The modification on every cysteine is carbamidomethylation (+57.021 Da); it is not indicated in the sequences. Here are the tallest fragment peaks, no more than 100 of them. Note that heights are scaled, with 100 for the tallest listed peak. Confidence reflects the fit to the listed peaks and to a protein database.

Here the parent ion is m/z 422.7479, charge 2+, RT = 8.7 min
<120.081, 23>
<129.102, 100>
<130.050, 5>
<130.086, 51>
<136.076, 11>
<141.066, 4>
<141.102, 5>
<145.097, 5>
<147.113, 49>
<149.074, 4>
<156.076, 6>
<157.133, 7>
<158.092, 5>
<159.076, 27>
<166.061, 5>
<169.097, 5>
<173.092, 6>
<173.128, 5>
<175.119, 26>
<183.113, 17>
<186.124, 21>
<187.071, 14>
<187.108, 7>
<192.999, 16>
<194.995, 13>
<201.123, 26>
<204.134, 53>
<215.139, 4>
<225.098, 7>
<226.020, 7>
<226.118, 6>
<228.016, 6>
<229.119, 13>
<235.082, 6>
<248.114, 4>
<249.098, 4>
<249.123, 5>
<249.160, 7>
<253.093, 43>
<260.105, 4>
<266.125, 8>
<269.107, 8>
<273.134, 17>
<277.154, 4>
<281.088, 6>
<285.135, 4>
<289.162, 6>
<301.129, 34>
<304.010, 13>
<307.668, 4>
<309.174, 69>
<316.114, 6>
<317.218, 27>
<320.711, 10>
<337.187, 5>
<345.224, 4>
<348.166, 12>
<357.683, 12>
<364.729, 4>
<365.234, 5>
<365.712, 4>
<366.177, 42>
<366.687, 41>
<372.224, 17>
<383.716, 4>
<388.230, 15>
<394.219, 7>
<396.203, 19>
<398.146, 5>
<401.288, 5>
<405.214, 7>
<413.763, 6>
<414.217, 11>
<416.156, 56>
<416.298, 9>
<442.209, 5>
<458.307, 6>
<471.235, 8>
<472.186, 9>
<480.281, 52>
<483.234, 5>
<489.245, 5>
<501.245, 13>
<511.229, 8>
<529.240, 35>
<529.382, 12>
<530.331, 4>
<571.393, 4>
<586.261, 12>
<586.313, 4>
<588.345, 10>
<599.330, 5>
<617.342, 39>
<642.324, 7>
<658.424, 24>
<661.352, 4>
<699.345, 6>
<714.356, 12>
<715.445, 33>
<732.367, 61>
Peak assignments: a2 at 159.076, y1 at 175.119, y5 at 658.424, b2 at 187.071, y4 at 529.382, y5-H2O 2+ at 320.711, b3 at 316.114, y1-NH3 at 158.092, y6 2+ at 365.234, y3 at 401.288
Sequence: DAEKILR - 55% / DAEILRK - 15% / EGEKLIR - 5% / other - 25%
Observed mass: 843.481 Da
Likely co-fragmented peptide: IDHYLGK, charge 2, m/z 423.23; its peaks: y1 at 147.113, y2 at 204.134, b2 at 229.119, y3 at 317.218, b3 at 366.177, y4 at 480.281, b4 at 529.240, y5 at 617.342, b5 at 642.324, b6 at 699.345, y6 at 732.367

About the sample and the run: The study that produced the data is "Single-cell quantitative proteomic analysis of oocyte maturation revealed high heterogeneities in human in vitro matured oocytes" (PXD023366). The sample originates from Homo sapiens. Recorded for this sample: material: oocyte (single cell); time: metaphase II; treatment: in vitro maturation. The protease here was trypsin. Mass spectrometer Q Exactive HF, fragmentation HCD.